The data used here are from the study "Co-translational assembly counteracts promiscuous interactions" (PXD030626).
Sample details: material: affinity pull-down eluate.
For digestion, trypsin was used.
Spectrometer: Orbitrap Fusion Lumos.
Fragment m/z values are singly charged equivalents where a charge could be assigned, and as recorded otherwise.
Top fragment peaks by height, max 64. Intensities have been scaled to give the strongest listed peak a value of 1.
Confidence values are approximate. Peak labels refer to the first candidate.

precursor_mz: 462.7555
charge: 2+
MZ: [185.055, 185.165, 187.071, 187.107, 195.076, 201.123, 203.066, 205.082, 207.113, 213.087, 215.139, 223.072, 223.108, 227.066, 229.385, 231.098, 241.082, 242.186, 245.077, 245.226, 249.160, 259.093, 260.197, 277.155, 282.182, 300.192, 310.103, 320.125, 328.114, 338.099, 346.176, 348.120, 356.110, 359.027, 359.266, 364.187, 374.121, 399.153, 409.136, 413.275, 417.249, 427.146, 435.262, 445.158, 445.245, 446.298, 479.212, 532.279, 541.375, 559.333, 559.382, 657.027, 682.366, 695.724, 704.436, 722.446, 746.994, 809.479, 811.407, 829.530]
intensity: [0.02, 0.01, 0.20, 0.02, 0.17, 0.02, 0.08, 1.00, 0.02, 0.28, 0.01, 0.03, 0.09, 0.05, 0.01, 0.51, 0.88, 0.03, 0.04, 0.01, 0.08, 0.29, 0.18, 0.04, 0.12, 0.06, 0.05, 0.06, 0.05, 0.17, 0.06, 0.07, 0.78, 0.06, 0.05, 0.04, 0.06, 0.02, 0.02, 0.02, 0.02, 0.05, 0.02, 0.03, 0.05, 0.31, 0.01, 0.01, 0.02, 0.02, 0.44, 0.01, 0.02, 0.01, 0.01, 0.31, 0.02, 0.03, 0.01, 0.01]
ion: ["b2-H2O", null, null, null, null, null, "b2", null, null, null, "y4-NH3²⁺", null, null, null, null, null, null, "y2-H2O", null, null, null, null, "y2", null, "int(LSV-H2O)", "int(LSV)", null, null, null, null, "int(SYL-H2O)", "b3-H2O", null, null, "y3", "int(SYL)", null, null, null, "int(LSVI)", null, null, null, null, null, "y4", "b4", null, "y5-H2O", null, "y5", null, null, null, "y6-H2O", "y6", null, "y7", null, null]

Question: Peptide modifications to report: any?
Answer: No, there is none to report.

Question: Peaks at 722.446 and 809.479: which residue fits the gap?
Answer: The gap amounts to 87.033; the matching residue is serine (S) at residue mass 87.032.

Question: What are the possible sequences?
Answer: DSYLSVIK
Certainty: 0.99

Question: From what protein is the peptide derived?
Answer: CTP synthase 1 (URA7, P28274), residues 317 to 324.

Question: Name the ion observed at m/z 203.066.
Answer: Peak at m/z 203.066, assigned b2: the first 2 residues (DS), charge 1+.